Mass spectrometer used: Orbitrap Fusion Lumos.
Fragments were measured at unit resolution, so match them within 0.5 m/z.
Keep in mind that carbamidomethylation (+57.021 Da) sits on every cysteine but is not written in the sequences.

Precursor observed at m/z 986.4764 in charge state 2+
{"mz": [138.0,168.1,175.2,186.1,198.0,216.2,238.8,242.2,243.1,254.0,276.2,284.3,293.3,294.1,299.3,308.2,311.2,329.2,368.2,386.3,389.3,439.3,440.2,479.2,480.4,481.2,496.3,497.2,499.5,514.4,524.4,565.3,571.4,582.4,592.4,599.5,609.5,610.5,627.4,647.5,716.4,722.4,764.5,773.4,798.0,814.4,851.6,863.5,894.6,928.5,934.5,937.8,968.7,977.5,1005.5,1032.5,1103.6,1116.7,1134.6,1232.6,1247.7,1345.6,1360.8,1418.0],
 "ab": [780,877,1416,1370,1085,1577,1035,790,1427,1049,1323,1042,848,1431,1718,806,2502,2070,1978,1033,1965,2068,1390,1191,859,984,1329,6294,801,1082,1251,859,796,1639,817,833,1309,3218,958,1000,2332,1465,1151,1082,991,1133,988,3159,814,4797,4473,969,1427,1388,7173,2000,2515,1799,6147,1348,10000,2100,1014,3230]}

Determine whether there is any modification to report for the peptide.
Yes, the following: phosphorylation on S12.

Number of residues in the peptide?
Residues: 17.

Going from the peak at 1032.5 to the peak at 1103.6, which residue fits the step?
Delta = 71.1; match: alanine (A) (residue mass 71.0).

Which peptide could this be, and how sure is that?
QSIQGILEAAFS(+79.97)EELTR - 99%

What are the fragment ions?
y1 +R: 175.2
y2 +T: 276.2
y3 +L: 389.3
y5 +EE: 647.5
y6 +S(+79.97): 814.4
y8 +AF: 1032.5
y9 +A: 1103.6
y10 +E: 1232.6
y11 +L: 1345.6
b2 +QS: 216.2
b3 +I: 329.2
b5 +QG: 514.4
b6 +I: 627.4
y6-H3PO4: 716.4
y7-H3PO4: 863.5
y8-H3PO4: 934.5
y9-H3PO4: 1005.5
y10-H3PO4: 1134.6
y11-H3PO4: 1247.7
y12-H3PO4: 1360.8
b2-H2O: 198.0
b3-H2O: 311.2
b4-H2O: 439.3
b5-H2O: 496.3
b5-NH3: 497.2
b6-NH3: 610.5
b7-H2O: 722.4
precursor-H3PO4++: 937.8
precursor-H2O++: 977.5

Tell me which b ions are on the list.
b2, b3, b5 and b6.